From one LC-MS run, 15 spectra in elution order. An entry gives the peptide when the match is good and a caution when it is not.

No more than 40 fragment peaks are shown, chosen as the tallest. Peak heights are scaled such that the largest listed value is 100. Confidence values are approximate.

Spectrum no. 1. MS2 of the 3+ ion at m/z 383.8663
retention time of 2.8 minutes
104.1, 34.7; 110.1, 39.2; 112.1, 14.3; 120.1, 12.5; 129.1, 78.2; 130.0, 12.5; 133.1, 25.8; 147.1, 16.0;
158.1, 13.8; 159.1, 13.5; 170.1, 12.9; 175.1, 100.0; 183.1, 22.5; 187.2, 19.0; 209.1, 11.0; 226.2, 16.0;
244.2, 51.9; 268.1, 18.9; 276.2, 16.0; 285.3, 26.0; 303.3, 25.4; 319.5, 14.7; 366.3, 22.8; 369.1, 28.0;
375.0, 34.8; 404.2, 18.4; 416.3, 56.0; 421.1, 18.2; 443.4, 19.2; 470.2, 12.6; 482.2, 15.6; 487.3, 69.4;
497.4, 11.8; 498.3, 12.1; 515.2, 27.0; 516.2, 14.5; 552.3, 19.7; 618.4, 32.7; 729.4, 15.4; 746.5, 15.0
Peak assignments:
- y1, 175.1
- y4, 487.3
- y3, 416.3
- b2 or y4++, 244.2
- imm(M), 104.1
- y5, 618.4
- y2-H2O, 285.3
- y2, 303.3
- b3, 404.2
- b2-H2O, 226.2
- y6, 746.5
- y1-NH3, 158.1
ID: KDC(cam)QMALKR (confident)

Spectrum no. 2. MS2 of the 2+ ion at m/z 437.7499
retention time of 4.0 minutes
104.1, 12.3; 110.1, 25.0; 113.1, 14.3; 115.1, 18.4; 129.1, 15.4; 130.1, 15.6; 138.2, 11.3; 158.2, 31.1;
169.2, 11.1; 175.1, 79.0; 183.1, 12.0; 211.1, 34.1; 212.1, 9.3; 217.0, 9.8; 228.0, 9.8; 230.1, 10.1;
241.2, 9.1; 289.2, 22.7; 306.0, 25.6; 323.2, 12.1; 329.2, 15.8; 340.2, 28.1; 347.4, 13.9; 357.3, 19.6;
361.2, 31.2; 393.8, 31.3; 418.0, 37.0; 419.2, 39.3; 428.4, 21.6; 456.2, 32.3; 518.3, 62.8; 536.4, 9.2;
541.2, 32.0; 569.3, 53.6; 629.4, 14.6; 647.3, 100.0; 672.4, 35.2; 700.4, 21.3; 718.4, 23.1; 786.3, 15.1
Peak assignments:
- y5, 647.3
- y1, 175.1
- y4, 518.3
- b5, 569.3
- y3, 419.2
- b2-NH3, 211.1
- b4, 456.2
- b3-NH3, 340.2
- y2, 306.0
- y2-NH3, 289.2
- b6, 700.4
- b3, 357.3
- a3, 329.2
- imm(M), 104.1
- b2, 228.0
ID: AREVLMR (confident)

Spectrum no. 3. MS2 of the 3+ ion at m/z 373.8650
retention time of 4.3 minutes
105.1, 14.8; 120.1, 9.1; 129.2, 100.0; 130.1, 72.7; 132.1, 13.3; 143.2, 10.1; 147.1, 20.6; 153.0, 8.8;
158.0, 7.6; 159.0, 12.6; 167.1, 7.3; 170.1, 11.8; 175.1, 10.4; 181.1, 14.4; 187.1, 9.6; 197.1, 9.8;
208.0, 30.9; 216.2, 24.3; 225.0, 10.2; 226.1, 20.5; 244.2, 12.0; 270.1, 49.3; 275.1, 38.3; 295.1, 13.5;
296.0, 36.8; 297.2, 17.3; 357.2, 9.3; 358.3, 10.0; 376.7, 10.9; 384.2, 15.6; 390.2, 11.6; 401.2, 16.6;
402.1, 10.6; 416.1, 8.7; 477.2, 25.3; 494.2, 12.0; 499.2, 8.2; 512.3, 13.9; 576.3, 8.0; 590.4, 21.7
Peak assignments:
- y2, 275.1
- y5++, 296.0
- y4, 477.2
- y5, 590.4
- y1, 147.1
- b3-H2O, 384.2
- imm(W), 159.0
- y3, 390.2
- b2++, 158.0
ID: QWSQLSDKK (confident)

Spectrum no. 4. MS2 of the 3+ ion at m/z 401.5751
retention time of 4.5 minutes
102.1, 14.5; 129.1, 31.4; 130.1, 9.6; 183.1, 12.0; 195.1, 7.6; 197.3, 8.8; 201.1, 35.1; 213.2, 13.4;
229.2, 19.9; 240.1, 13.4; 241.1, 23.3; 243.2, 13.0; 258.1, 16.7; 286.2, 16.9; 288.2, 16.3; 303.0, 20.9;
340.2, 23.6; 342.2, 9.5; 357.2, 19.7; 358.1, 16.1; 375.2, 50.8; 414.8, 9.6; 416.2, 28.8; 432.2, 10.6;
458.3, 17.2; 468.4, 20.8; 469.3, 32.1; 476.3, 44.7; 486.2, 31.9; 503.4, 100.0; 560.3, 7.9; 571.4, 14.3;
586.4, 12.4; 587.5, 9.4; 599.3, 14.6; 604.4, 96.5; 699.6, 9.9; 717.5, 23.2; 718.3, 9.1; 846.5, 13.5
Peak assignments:
- y4, 503.4
- y5, 604.4
- b4-NH3, 469.3
- b4, 486.2
- y1-H2O, 129.1
- y3, 416.2
- b3-NH3, 340.2
- b2-NH3, 241.1
- y6, 717.5
- y5++ or y2, 303.0
- b3, 357.2
- a4, 458.3
- y2-NH3, 286.2
- b2, 258.1
- b5, 599.3
- y7, 846.5
- b2-H2O or y6+++, 240.1
- y7-H2O++, 414.8
- b6-NH3++ or b6-H2O++, 342.2
- y6 iso1, 718.3
ID: KEVEITSLRK (confident)

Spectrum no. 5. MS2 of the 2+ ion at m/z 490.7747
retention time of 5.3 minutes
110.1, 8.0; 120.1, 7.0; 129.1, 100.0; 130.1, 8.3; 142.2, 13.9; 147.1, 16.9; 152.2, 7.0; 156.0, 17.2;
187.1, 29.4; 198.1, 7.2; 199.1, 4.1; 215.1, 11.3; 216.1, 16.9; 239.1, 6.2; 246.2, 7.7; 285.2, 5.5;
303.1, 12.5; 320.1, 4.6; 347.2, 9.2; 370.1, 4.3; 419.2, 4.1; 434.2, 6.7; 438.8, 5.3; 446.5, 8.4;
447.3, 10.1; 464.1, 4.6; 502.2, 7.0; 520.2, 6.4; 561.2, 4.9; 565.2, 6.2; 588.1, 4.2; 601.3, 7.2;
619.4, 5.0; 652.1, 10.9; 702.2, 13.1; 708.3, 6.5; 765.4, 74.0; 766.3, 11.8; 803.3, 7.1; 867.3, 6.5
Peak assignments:
- y1-H2O, 129.1
- y7, 765.4
- y1, 147.1
- b2, 216.1
- y7 iso1, 766.3
- y8++, 447.3
- y3, 347.2
- y4, 446.5
- y2, 246.2
- b2-H2O, 198.1
- imm(F), 120.1
- y6, 708.3
ID: SKGFDVTVK (confident)

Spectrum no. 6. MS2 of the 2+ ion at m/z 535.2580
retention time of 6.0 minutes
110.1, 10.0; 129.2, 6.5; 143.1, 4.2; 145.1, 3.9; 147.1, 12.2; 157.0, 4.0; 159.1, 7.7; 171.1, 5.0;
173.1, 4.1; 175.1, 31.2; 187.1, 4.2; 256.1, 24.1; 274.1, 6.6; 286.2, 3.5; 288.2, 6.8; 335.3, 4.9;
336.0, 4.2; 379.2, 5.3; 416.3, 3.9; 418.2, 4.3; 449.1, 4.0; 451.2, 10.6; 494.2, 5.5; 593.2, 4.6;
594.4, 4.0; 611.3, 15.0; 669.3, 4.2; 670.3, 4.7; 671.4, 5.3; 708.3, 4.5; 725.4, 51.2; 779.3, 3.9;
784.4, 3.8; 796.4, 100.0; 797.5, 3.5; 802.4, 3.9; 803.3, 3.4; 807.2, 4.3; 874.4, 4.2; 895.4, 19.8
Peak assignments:
- y6, 796.4
- y5, 725.4
- y1, 175.1
- b3-H2O, 256.1
- b8 or y7, 895.4
- y4, 611.3
- a2, 147.1
- y3, 451.2
- y2, 288.2
- b3, 274.1
- y4-H2O, 593.2
- y5-NH3, 708.3
- y6-NH3, 779.3
- y6 iso1, 797.5
ID: SSVANC(cam)YIR (confident)

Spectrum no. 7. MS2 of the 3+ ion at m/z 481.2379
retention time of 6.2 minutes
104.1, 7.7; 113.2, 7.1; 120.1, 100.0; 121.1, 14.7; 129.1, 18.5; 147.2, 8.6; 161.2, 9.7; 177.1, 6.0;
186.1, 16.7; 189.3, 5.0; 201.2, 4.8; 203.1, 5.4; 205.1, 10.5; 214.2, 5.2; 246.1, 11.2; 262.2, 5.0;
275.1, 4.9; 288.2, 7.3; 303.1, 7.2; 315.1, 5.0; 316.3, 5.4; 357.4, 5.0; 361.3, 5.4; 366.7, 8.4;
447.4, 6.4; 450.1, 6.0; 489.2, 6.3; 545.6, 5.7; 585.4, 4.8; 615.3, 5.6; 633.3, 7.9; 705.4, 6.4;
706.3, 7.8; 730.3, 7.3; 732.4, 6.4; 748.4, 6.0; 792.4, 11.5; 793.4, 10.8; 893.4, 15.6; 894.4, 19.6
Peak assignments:
- imm(F), 120.1
- y1-H2O, 129.1
- y8, 893.4
- y7, 792.4
- b2, 205.1
- y1, 147.2
- imm(M), 104.1
- y8++, 447.4
- y6, 705.4
- y4, 489.2
- b4, 450.1
- a2, 177.1
- y3, 361.3
- y2, 262.2
ID: FGMNVTSSEKVDK (confident)

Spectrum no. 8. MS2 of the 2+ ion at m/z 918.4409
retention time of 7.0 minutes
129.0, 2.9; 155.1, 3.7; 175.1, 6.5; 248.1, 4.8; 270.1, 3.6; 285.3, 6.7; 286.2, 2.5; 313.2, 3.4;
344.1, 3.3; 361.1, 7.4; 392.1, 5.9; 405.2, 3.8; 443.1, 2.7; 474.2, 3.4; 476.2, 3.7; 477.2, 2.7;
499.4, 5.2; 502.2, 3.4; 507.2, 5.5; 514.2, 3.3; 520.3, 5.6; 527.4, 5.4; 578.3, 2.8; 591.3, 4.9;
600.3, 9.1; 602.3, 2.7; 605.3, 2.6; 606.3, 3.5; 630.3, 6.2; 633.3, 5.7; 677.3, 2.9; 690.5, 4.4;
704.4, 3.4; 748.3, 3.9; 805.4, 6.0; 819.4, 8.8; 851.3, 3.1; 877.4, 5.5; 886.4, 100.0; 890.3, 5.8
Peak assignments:
- b3, 361.1
- y1, 175.1
- b5, 630.3
- y8-H2O, 890.3
- b2, 248.1
- y2-H2O, 270.1
- b4, 474.2
- a5, 602.3
ID: SC(cam)ILRPGGSEDASAM(ox)LR (fairly confident)

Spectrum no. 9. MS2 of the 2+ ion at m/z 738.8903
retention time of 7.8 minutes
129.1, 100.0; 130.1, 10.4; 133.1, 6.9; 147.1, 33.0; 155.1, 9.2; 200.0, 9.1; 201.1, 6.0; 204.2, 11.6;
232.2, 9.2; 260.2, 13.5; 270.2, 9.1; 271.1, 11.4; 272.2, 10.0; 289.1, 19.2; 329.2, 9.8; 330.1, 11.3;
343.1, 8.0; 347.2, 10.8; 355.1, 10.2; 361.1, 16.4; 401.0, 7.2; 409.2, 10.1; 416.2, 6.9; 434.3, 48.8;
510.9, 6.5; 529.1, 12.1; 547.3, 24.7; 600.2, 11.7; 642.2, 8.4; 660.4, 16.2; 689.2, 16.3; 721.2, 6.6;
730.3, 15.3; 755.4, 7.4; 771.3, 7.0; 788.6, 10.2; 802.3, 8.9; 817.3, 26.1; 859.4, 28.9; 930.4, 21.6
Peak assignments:
- y1-H2O, 129.1
- y4, 434.3
- y1, 147.1
- y8, 859.4
- b7, 817.3
- y5, 547.3
- b8, 930.4
- b2, 289.1
- b6, 689.2
- y6, 660.4
- y2, 260.2
- b5-H2O, 600.2
- b2-H2O, 271.1
- y3-NH3, 330.1
- y3, 347.2
- y7, 788.6
- b7++, 409.2
- y3-H2O, 329.2
- b3-NH3, 343.1
- y7-NH3, 771.3
- y4-H2O, 416.2
ID: KC(cam)AEEAQLISSLK (confident)

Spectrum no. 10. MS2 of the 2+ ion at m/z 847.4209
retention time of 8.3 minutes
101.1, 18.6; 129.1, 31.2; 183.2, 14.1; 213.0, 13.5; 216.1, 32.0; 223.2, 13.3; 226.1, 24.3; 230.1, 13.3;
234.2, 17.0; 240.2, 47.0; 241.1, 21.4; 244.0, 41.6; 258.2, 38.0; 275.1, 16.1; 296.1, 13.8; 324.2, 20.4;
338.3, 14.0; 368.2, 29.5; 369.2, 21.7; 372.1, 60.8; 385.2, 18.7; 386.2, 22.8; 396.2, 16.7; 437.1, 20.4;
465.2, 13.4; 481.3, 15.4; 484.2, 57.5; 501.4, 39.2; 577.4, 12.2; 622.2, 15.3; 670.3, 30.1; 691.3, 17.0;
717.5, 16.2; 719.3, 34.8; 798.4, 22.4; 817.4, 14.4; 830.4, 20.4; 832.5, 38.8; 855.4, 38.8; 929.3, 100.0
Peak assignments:
- b3, 372.1
- y4, 484.2
- b2, 244.0
- y7, 855.4
- a2, 216.1
- y1-H2O, 129.1
- y5, 670.3
- b2-H2O, 226.1
- y6, 798.4
- y2, 234.2
ID: NEQEQPLGQWHLSK (confident)

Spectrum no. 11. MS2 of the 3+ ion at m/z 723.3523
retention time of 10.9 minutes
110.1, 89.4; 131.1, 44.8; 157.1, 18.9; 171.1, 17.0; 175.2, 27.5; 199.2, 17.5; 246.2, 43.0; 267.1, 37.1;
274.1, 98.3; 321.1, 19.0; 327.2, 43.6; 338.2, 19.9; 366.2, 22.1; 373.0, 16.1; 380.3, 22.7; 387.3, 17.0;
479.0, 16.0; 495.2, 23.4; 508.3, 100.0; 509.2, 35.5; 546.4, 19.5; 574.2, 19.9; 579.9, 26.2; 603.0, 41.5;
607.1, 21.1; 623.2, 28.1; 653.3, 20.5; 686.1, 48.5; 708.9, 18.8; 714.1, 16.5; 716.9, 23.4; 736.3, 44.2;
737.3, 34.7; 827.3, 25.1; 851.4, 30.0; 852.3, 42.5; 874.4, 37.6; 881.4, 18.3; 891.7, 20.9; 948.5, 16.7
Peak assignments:
- y4, 508.3
- b2, 274.1
- imm(H), 110.1
- y6, 736.3
- b5++, 327.2
- a2, 246.2
- b10++, 603.0
- y4 iso1, 509.2
- y7, 851.4
- y5, 623.2
- y1, 175.2
- y10++, 579.9
- y14++, 827.3
- b12++, 716.9
- y15++, 891.7
- b5, 653.3
- b9++, 574.2
- y2, 338.2
- y2-NH3, 321.1
- y1-H2O, 157.1
- y12++, 708.9
- b7, 881.4
ID: LC(cam)IEHVEEHGLDIDGIYR (confident)

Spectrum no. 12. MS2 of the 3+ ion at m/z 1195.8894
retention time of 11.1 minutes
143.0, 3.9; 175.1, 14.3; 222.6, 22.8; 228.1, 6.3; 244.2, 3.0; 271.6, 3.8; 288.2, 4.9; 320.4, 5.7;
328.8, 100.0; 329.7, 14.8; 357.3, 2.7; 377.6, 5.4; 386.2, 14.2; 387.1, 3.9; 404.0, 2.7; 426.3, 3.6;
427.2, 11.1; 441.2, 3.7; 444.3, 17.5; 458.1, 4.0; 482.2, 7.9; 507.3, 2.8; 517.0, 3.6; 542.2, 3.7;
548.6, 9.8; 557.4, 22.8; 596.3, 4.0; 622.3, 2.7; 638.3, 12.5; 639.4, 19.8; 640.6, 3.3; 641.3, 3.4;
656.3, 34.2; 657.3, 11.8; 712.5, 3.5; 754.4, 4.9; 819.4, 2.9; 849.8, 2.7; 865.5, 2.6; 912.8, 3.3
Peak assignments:
- y5++, 328.8
- y5, 656.3
- y9++, 557.4
- y3++, 222.6
- y5-NH3, 639.4
- y3, 444.3
- y1, 175.1
- y6++, 386.2
- y5-H2O, 638.3
- y5 iso1, 657.3
- y3-NH3, 427.2
- b3, 228.1
- y6-NH3, 754.4
- a2, 143.0
- y4-NH3, 542.2
- b4, 357.3
ID: AVGEPM(ox)RPLAEEC(cam)C(cam)QLGLGLC(cam)DQVDDPDLRR (tentative)

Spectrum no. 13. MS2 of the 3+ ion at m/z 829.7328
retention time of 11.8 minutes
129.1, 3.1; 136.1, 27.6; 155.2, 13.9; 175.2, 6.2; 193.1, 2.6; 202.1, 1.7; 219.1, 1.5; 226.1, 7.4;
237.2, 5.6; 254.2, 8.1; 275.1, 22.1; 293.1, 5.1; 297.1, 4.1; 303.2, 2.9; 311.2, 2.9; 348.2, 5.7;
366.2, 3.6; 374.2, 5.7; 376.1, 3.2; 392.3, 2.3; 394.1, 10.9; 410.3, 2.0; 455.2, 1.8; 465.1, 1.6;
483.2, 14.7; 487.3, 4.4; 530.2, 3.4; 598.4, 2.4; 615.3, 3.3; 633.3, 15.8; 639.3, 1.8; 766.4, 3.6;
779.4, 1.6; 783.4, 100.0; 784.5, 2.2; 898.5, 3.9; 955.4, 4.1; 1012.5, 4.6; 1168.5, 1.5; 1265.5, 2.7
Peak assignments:
- b15++, 783.4
- y6++, 275.1
- b9++, 483.2
- b2, 254.2
- a2, 226.1
- y1, 175.2
- b2-NH3, 237.2
- y6-H2O, 530.2
- a1, 129.1
ID: RPLSSSHEASEGQAKDATSSGGTAR (fairly confident)

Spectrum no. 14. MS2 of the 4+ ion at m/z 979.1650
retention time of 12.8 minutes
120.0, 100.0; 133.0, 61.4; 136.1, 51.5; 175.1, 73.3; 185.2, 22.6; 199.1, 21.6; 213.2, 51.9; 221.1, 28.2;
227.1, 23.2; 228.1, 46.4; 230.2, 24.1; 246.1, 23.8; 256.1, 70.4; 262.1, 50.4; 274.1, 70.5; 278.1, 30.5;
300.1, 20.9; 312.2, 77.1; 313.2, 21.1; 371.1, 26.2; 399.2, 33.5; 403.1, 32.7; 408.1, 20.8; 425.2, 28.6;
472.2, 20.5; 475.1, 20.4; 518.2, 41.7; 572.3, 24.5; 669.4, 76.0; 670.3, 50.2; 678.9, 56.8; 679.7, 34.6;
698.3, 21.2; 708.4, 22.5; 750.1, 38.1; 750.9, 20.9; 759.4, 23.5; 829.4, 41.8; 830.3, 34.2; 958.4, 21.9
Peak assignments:
- imm(F), 120.0
- y2, 312.2
- y5, 669.4
- y1, 175.1
- b3, 274.1
- b3-H2O, 256.1
- y11++, 678.9
- y3++, 213.2
- imm(Y), 136.1
- y6, 829.4
- b5-NH3, 518.2
- b4-H2O, 403.1
- y3, 425.2
- y4, 572.3
- a3, 246.1
- y7, 958.4
- b6, 698.3
- y3-NH3, 408.1
ID: DGTFNYSPDVYC(cam)TKYDEATGLC(cam)PEGDEC(cam)PFLHR (fairly confident)

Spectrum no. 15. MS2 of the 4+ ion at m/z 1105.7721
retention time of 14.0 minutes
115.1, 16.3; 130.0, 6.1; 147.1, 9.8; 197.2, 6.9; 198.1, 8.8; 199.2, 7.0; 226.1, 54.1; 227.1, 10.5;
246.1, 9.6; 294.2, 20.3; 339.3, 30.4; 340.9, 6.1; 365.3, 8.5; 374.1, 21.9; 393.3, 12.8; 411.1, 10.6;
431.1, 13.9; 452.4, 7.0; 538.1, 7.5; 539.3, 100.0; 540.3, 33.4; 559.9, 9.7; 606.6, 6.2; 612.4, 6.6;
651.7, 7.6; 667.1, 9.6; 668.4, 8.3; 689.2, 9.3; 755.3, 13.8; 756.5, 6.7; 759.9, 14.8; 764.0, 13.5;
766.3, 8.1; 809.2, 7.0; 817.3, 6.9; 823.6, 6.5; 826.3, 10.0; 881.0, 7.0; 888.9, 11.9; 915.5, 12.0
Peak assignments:
- y5, 539.3
- b2-H2O, 226.1
- y5 iso1, 540.3
- b3-NH3, 374.1
- b4-NH3, 431.1
- y7, 755.3
- y13++, 764.0
- y8, 915.5
- y1, 147.1
- y2, 246.1
- b6-NH3, 689.2
- y6, 668.4
- y7 iso1, 756.5
- y1-NH3, 130.0
ID: QDM(ox)GEEAEEEPQKVNGEVSHVDIDVLPQIIC(cam)C(cam)SEPPVVK (fairly confident)

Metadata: Digestion was done with trypsin. Data acquired on Orbitrap Fusion Lumos. Expect fragment mass errors of up to 0.5 m/z.